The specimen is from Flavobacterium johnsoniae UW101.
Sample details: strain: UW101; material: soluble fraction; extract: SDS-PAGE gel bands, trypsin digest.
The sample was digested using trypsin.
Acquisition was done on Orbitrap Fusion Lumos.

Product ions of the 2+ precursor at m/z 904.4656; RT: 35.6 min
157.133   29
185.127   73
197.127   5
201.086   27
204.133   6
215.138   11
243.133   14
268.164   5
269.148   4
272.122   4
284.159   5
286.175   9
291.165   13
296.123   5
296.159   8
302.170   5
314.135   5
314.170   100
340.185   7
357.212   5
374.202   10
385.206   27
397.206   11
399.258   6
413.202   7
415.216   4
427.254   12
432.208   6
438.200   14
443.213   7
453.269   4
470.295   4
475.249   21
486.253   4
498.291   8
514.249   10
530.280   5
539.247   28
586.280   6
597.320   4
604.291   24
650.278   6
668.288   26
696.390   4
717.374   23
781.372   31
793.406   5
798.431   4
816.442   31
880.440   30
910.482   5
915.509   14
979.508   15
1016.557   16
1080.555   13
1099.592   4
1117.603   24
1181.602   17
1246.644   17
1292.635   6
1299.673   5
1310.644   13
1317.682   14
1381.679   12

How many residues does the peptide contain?
Its length is 17 residues.

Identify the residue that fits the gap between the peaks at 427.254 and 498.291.
The distance between the peaks is 71.037, which fits the residue mass of alanine (A), 71.037.

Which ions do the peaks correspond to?
314.170 is b3, 185.127 is b2, 816.442 is y8-CH4SO, 781.372 is y7, 880.440 is y8, 157.133 is a2, 539.247 is y5, 201.086 is int. AE, 385.206 is int. AELA, 668.288 is y6, 604.291 is y6-CH4SO, 1117.603 is y11-CH4SO, 717.374 is y7-CH4SO, 475.249 is y5-CH4SO, 1181.602 is y11, 1246.644 is y12-CH4SO, 1016.557 is y10-CH4SO, 979.508 is y9, 438.200 is y4, 915.509 is y9-CH4SO, 1317.682 is y13-CH4SO, 243.133 is int. EL, 291.165 is y3, 1310.644 is y12, 1080.555 is y10, 1381.679 is y13, 427.254 is b4, 215.138 is int. EL-CO, 374.202 is y4-CH4SO, 286.175 is a3, 296.159 is b3-H2O, 498.291 is b5, 443.213 is int. ELAE, 1292.635 is y12-H2O, 399.258 is a4, 650.278 is y6-H2O, 204.133 is y2, 432.208 is y8-NH3^2+, 284.159 is int. TTV-H2O, 302.170 is int. TTV, 910.482 is b9-H2O, 415.216 is int. LAET, 470.295 is a5

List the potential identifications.
IAELAETTVVIETM(+15.99)SGK [99%]

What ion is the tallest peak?
The identity of the m/z 314.170 peak is b3: the first 3 residues (IAE), charge 1+.